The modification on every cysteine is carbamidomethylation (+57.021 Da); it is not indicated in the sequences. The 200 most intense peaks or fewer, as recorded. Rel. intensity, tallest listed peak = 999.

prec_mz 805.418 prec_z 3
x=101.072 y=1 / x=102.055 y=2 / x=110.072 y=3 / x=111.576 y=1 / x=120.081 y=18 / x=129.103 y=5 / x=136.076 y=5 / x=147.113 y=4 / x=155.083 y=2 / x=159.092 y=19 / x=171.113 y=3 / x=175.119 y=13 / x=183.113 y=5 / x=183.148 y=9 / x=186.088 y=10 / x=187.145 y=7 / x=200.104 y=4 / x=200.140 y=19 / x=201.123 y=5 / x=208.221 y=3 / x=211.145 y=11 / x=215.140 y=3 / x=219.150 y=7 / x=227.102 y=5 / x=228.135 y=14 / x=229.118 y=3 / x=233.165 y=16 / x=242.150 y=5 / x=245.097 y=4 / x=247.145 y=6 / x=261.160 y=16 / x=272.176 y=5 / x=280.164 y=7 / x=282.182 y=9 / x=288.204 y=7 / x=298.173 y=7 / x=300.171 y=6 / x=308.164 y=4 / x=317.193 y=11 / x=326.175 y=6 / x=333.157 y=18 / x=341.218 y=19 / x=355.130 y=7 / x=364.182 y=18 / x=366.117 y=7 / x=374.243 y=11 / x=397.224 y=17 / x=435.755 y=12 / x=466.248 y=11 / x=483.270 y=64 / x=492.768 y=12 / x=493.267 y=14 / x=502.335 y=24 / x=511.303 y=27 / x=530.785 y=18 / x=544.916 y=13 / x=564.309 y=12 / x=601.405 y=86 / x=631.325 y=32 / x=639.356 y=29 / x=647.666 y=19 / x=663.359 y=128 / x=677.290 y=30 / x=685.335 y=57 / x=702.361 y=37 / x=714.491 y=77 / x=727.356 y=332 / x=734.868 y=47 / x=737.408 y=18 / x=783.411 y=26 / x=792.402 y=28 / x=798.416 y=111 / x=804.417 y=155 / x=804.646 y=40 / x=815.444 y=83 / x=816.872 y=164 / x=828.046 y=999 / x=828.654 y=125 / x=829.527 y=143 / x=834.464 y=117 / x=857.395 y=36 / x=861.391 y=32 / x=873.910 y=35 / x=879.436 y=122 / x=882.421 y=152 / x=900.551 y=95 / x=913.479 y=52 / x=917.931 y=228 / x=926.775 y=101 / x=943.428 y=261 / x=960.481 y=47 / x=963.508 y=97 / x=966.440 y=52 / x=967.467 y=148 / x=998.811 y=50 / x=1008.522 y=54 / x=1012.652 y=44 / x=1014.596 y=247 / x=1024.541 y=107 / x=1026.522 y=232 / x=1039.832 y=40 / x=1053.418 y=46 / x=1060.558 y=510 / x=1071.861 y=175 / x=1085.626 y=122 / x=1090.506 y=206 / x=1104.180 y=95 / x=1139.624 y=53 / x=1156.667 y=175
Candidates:
#1 NAFANLALPLWLFSEPM[Oxidation]PPNR 90%
Modified residues: oxidation on M17 | Elemental formula: C113H168N28O29S | Calculated mass: 2413.2253 Da | Explained intensity: 22% | Backbone bonds with an ion: 10 of 20 | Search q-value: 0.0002 | Neutral mass: 2413.232 Da | Order not shown by the fragments: N1-A2, A4-L6, P9-L12, S14-E15, P16-M17, P18-N20
Assignments: y(6) at 727.356, y(8) at 943.428, y(9) at 1090.506, y(6)-CH4SO at 663.359, y(8)-CH4SO at 879.436, b(8)-NH3 at 798.416, b(8) at 815.444, y(4) at 483.270, b(7)-NH3 at 685.335, b(7) at 702.361, b(6) at 631.325, y(7)-CH4SO at 792.402, imm W at 159.092, imm F at 120.081, y(6)++ at 364.182, b(3) at 333.157, y(1) at 175.119, y(4)-NH3 at 466.248, b(2) at 186.088, imm E at 102.055

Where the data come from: The study's record names Homo sapiens and Toxoplasma gondii RH. Conditions of this sample: strain: RH AP2XII-1 mAID / AP2XI-2 mAID; material: infected human foreskin fibroblast cells; genotype: AP2XII-1 and AP2XI-2 conditional double knockdown (auxin-inducible degron); treatment: indole-3-acetic acid (AP2 depletion); time: 48 h; medium: DMEM with 10% fetal bovine serum. The digesting enzyme was trypsin. Mass spectrometer used: Q Exactive HF.